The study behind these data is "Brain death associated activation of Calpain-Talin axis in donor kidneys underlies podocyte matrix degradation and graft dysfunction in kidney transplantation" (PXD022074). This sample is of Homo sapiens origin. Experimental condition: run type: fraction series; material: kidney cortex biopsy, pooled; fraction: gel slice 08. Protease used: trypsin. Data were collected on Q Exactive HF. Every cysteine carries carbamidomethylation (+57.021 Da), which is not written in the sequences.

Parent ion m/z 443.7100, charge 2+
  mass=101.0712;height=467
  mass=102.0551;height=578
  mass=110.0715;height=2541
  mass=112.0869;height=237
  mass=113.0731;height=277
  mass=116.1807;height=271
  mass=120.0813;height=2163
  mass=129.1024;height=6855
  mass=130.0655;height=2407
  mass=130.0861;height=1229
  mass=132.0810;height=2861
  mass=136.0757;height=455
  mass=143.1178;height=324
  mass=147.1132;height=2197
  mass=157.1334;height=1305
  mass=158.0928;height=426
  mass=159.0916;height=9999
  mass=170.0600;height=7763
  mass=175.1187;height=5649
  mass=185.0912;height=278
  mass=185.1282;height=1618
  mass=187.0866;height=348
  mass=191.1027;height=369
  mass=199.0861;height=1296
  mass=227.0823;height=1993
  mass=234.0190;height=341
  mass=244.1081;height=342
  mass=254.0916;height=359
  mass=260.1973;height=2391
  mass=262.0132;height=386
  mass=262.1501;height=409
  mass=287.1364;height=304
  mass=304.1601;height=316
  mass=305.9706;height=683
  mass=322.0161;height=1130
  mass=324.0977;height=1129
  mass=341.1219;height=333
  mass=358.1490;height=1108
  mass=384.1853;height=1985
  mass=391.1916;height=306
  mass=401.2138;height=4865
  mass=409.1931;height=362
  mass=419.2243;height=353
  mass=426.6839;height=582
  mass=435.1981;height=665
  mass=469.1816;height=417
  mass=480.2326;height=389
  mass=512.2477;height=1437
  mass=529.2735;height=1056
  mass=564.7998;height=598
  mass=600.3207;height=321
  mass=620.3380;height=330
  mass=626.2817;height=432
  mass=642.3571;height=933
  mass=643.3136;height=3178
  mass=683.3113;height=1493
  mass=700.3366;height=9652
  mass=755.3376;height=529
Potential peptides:
- WGNQPER, 99%
PTMs: none
Formula: C38H55N13O12
Monoisotopic mass: 885.4093 Da
Mass error: -4.4 ppm
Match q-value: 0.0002
Species: Homo sapiens
Order not fixed by the main ion series: none
Interpreted peaks:
175.1187: y1
304.1601: y2
401.2138: y3
529.2735: y4
643.3136: y5
700.3366: y6
244.1081: b2
358.1490: b3
158.0928: y1-17
287.1364: y2-17
384.1853: y3-17
512.2477: y4-17
626.2817: y5-17
683.3113: y6-17
341.1219: b3-17
469.1816: b4-17
435.1981: prec-17^2+
101.0712: Imm-Q
102.0551: Imm-E
112.0869: Imm-R-17
159.0916: Imm-W